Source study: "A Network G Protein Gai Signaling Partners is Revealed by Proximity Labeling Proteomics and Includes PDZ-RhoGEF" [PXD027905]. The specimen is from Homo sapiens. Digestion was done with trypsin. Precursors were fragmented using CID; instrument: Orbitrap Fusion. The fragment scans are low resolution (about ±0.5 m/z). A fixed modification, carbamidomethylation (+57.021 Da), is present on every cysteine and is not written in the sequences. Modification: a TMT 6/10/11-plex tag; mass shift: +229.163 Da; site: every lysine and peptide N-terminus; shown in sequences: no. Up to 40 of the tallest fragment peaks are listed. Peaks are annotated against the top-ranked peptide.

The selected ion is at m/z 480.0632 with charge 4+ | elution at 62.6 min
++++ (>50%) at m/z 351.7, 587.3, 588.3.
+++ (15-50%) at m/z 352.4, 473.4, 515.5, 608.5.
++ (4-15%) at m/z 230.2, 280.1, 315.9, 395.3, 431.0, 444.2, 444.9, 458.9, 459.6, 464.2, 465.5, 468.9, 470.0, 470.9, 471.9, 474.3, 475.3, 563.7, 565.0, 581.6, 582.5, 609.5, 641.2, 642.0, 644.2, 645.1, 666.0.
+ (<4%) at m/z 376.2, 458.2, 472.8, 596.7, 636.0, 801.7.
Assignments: 376.2 (y1 +K), 473.4 (y2 +P), 515.5 (y6²⁺), 565.0 (y7²⁺ +V), 608.5 (y8²⁺ +S), 666.0 (y9²⁺ +D), 587.3 (b1 +K), 351.7 (b2²⁺ +D), 395.3 (b3²⁺ +S), 474.3 (y2 M+1)
Top candidate: KDSVAAGKPK
Assignment confidence: 99%
Could also be: none close
PTMs: only the fixed ones; Theoretical neutral mass: 1916.2230 Da; Protein: Microtubule-associated protein 1B (MAP1B, P46821); Protein positions: 768-777; Measured neutral mass: 1916.224 Da